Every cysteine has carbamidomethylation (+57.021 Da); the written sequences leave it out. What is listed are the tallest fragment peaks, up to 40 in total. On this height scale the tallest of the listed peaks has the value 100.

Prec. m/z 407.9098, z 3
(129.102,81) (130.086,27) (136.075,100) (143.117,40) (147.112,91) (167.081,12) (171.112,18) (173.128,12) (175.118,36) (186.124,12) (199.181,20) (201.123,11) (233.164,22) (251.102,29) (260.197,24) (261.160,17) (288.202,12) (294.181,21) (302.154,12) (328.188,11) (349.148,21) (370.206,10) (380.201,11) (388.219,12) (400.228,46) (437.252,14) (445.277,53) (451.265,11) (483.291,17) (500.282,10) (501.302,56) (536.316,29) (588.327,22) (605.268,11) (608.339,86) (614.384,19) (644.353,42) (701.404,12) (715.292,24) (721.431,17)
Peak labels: 147.112 [y1 +K]; 260.197 [y2 +L]; 445.277 [y4 +GQ]; 608.339 [y5 +Y]; 721.431 [y6 +L]; 388.219 [b4]; 501.302 [b5 +L]; 614.384 [b6 +L]; 129.102 [y1-H2O]; 130.086 [y1-NH3]; 370.206 [b4-H2O]; 483.291 [b5-H2O]; 349.148 [internal YGQ]; 136.075 [Imm-Y]
Best match: KASTLLYGQLK
Confidence in the match: secure
Mods: none | Calculated mass: 1220.7129 Da | Cleavages seen: 6 of 10 | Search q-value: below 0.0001 | Precursor neutral mass: 1220.708 Da | Stretches of unproven order: K1-T4, G8-Q9

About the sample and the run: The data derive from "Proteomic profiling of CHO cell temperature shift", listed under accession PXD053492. Sample organism: Cricetulus griseus. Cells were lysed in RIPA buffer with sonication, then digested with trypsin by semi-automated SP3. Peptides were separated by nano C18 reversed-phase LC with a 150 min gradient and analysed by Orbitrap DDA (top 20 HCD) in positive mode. Enzyme: trypsin. For these measurements the instrument was Orbitrap Eclipse and fragmentation was done by HCD.